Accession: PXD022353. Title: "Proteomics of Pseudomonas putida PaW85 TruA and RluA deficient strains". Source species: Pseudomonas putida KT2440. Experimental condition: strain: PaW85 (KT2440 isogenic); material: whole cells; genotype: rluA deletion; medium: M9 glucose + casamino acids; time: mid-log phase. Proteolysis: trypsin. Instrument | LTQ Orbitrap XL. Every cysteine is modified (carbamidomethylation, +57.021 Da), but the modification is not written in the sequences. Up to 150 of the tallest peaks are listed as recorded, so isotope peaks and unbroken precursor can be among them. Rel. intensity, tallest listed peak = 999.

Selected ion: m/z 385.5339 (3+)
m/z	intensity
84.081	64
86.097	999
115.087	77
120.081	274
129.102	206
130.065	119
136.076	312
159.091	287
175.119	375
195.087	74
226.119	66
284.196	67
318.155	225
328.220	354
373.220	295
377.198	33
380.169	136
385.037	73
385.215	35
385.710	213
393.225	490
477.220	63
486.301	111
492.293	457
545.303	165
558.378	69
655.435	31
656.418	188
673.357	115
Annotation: {"175.119": "y1 +R", "393.225": "y3 +FA", "492.293": "y4 +V", "195.087": "b2 +GH", "380.169": "b4 +GQ", "477.220": "b5 +P", "120.081": "immonium F", "159.091": "immonium W"}
Assignment: GHGQPWVFAR
Confidence in the match: 0.99
Other contenders: -
Calculated monoisotopic mass: 1153.5781 Da
Mass error: +1.5 ppm
Bonds covered: 6 of 9
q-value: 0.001
Organism: Pseudomonas putida
Observed mass: 1153.580 Da
Residues whose order the peaks leave open: G1-H2, G3-Q4, F8-A9